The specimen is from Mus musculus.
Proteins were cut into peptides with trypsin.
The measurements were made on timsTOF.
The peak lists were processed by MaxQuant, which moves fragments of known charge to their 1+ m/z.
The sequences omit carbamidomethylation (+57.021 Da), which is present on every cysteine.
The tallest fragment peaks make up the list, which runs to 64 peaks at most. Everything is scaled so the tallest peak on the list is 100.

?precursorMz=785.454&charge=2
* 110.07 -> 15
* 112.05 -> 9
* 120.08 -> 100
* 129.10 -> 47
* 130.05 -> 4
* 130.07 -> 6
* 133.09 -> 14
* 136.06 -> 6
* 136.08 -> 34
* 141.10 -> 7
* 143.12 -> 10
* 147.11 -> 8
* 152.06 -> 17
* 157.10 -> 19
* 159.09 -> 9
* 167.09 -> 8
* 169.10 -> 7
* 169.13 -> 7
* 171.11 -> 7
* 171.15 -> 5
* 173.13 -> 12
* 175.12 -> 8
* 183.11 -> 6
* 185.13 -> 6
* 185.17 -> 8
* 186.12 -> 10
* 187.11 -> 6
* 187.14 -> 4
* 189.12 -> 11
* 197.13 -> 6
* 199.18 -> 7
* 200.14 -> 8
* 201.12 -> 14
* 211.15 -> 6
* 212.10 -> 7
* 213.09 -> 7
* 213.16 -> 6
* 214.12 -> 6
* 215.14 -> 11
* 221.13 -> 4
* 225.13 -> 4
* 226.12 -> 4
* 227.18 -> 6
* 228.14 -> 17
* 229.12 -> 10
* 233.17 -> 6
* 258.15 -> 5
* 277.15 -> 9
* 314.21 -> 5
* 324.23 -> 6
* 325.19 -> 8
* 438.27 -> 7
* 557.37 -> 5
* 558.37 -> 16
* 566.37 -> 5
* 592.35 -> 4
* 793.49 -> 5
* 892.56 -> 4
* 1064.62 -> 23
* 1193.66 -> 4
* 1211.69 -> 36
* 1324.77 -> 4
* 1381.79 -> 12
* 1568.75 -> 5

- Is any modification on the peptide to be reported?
  Modifications to report: none.

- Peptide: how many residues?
  It contains 15 residues.

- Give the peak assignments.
  189.12 y2; 566.37 b5; 793.49 b7; 892.56 b8; 1064.62 b10; 1211.69 b11; 1324.77 b12; 1381.79 b13; 171.11 y2-H2O; 228.14 y3-H2O; 438.27 b8-NH3++; 1193.66 b11-H2O; 325.19 internal PNL; 120.08 immonium F

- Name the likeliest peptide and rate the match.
  KPNLILNVDGFIGVA 0.99

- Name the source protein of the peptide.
  ATP-citrate synthase (Acly, Q91V92), residues 1008 to 1022.